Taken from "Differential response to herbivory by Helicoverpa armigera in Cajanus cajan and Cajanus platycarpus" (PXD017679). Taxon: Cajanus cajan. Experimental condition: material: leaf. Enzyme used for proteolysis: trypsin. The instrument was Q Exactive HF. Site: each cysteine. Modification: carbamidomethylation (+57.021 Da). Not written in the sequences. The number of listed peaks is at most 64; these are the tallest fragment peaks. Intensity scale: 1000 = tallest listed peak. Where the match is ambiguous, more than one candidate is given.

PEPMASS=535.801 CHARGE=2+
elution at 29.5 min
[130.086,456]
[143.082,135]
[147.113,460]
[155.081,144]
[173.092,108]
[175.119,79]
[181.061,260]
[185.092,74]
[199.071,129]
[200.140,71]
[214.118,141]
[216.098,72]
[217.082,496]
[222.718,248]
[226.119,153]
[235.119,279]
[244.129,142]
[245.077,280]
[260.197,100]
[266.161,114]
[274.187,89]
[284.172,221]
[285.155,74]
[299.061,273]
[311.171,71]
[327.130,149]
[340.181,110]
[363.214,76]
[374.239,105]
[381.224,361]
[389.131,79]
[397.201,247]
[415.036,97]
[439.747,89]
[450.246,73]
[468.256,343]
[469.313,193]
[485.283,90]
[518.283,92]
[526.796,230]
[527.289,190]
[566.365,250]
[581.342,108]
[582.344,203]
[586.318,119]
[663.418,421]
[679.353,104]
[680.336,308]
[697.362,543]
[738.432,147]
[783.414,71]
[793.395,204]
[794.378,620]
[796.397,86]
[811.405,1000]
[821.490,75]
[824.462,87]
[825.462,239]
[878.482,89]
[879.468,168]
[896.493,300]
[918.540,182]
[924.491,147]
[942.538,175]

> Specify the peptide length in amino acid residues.
9 residues in total.

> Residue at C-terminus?
Lysine, i.e. K.

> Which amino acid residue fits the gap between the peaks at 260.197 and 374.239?
The gap is 114.042, which matches asparagine (N), residue mass 114.043.

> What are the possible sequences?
{"QSLRPDNIK": "99%"}

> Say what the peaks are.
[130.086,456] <y1-NH3>
[143.082,135] <none>
[147.113,460] <y1>
[155.081,144] <none>
[173.092,108] <none>
[175.119,79] <none>
[181.061,260] <none>
[185.092,74] <none>
[199.071,129] <b2-NH3>
[200.140,71] <none>
[214.118,141] <none>
[216.098,72] <b2>
[217.082,496] <none>
[222.718,248] <none>
[226.119,153] <none>
[235.119,279] <none>
[244.129,142] <none>
[245.077,280] <none>
[260.197,100] <y2>
[266.161,114] <none>
[274.187,89] <none>
[284.172,221] <none>
[285.155,74] <none>
[299.061,273] <none>
[311.171,71] <b3-H2O>
[327.130,149] <internal-PDN>
[340.181,110] <b6-H2O++>
[363.214,76] <none>
[374.239,105] <y3>
[381.224,361] <none>
[389.131,79] <none>
[397.201,247] <b7-H2O++>
[415.036,97] <none>
[439.747,89] <none>
[450.246,73] <none>
[468.256,343] <b4-NH3>
[469.313,193] <none>
[485.283,90] <b4>
[518.283,92] <none>
[526.796,230] <parent-H2O++>
[527.289,190] <parent-NH3++>
[566.365,250] <none>
[581.342,108] <none>
[582.344,203] <none>
[586.318,119] <y5>
[663.418,421] <none>
[679.353,104] <b6-H2O>
[680.336,308] <b6-NH3>
[697.362,543] <b6>
[738.432,147] <none>
[783.414,71] <a7>
[793.395,204] <b7-H2O>
[794.378,620] <b7-NH3>
[796.397,86] <none>
[811.405,1000] <b7>
[821.490,75] <none>
[824.462,87] <none>
[825.462,239] <none>
[878.482,89] <none>
[879.468,168] <none>
[896.493,300] <a8>
[918.540,182] <none>
[924.491,147] <b8>
[942.538,175] <y8>
Looks chimeric with: DESGVLSPHK (2+), giving b2 245.077, y2 284.172, y3 381.224, b4 389.131, y5 581.342, y8 824.462